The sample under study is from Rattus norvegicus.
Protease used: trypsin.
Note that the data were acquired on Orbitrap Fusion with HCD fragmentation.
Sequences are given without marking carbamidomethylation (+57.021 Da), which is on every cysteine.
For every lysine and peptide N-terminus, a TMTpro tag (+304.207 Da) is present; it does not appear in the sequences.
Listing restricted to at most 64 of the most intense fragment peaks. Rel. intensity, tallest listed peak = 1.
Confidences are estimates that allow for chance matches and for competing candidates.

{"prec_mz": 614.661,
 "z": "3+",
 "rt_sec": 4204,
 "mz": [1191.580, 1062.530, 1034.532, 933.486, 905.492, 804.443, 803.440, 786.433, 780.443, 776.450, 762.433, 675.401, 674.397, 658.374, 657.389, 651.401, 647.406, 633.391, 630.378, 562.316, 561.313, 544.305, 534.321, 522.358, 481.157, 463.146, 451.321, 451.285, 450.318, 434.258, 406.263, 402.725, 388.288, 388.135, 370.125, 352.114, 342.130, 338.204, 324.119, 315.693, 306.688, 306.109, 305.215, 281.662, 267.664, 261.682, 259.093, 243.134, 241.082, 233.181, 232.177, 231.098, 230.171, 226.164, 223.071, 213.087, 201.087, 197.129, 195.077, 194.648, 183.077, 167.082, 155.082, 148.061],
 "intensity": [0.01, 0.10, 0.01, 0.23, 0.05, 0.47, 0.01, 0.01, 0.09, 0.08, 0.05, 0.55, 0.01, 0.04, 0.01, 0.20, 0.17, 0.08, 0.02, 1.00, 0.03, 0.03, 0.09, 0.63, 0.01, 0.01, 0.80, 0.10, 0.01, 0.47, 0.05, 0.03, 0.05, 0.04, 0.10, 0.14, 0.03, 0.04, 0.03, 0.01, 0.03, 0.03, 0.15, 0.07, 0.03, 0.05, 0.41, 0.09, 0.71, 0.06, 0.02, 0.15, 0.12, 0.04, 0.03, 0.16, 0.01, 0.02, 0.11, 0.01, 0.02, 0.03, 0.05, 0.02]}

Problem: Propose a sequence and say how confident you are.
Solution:
1) EQLEEEEEAK 0.99

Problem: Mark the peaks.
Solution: 183.077 -> EA-H2O internal | 201.087 -> EA internal | 226.164 -> y1 2+ | 231.098 -> EE-CO internal | 241.082 -> EE-H2O internal | 243.134 -> LE internal | 259.093 -> EE internal | 261.682 -> y2 2+ | 305.215 -> whole tag | 370.125 -> EEE-H2O internal | 388.135 -> EEE internal | 406.263 -> a1 | 434.258 -> b1 | 451.321 -> y1 | 522.358 -> y2 | 534.321 -> a2 | 544.305 -> b2-H2O | 562.316 -> b2 | 633.391 -> y3-H2O | 647.406 -> a3 | 651.401 -> y3 | 657.389 -> b3-H2O | 658.374 -> b3-NH3 | 675.401 -> b3 | 762.433 -> y4-H2O | 776.450 -> a4 | 780.443 -> y4 | 786.433 -> b4-H2O | 804.443 -> b4 | 905.492 -> a5 | 933.486 -> b5 | 1034.532 -> a6 | 1062.530 -> b6 | 1191.580 -> b7

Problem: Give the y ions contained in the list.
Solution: y1, y2, y3 and y4.

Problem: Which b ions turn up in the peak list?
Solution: b1, b2, b3, b4, b5, b6 and b7.

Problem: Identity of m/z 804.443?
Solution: For m/z 804.443, the assignment is b4: the first 4 residues (EQLE), charge 1+.

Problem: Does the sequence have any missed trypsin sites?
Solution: None were missed.